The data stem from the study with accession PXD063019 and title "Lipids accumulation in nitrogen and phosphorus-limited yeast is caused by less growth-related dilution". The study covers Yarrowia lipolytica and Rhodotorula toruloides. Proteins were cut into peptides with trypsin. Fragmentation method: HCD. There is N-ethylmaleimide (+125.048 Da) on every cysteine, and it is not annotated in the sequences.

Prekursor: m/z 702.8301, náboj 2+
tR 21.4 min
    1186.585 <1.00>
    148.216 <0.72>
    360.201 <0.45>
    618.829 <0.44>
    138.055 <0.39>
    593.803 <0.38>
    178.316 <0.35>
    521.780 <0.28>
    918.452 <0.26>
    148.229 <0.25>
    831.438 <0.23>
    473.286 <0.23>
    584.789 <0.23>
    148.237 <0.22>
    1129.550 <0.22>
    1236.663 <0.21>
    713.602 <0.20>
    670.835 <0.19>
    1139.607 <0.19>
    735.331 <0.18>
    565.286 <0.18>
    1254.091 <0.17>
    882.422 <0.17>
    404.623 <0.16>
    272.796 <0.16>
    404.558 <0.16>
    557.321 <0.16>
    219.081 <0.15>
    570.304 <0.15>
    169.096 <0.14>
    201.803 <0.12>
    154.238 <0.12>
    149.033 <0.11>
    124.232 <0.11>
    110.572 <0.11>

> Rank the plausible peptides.
AM[+15.9949]GPNSETQIGQR
Assignment confidence: 99%

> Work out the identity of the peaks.
y3 (360.20) | y4 (473.29) | y7 (831.44) | y10^2 (565.29) | y11 (1186.59) | y11^2 (593.80) | b2 (219.08) | y11-18^2 (584.79) | p-64^2 (670.84)

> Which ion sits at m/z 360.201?
m/z: 360.201 | Ion: y3 | Description: the last 3 residues (GQR), charge 1+